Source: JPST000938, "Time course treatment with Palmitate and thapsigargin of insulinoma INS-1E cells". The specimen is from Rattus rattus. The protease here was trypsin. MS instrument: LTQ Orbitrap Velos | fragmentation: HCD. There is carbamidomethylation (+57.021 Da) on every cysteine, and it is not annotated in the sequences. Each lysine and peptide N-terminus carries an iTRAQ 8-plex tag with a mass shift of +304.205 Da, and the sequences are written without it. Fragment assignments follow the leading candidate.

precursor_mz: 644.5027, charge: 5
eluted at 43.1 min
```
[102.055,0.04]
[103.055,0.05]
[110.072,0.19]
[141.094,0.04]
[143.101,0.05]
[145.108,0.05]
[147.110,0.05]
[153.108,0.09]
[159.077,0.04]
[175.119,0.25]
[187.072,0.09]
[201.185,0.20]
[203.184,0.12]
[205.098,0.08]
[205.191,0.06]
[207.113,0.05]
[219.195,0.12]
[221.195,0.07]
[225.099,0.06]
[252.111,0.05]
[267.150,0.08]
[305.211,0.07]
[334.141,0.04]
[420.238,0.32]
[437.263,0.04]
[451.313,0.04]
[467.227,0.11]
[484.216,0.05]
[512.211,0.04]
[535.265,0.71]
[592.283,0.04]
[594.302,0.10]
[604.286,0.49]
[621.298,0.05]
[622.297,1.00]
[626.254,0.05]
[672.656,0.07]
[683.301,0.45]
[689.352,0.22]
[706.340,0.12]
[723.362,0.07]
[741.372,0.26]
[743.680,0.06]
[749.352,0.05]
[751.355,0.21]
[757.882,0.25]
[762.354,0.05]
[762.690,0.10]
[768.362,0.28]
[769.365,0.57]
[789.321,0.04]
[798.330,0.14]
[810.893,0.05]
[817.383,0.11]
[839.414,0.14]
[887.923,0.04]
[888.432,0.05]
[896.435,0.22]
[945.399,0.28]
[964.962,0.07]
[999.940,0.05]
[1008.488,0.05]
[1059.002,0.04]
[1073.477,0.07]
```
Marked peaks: y1 (175.12), y3 (467.23), y5 (683.30), y6 (798.33), y7 (945.40), y8(2+) (689.35), y9(2+) (757.88), y10(2+) (839.41), y11(2+) (896.44), y12(2+) (964.96), y13(2+) (1008.49), y13(3+) (672.66), y14(2+) (1059.00), y14(3+) (706.34), y15(3+) (749.35), y16(3+) (768.36), y17(3+) (817.38), b1 (420.24), b2 (535.27), b3 (622.30), b4 (769.37), y11-NH3(2+) (887.92), b3-H2O (604.29), b4-H2O (751.36), a3 (594.30), a4 (741.37), int. GE-CO (159.08), int. GE (187.07), int. FG (205.10), int. SH (225.10), int. HN (252.11), int. FGE (334.14), imm E (102.06), imm H (110.07), intact tag (305.21), y11-NH3(2+) iso1 (888.43)
Peptide matches:
- DDSFFGETSHNYHKFDSEYER (prob. 99%)
Elemental formula: C129[13C]14H200N36[15N]2O47; Cleavages seen: 18 of 20; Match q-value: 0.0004; Observed mass: 3217.477 Da; Order not fixed by the main ion series: S17-E18, Y19-E20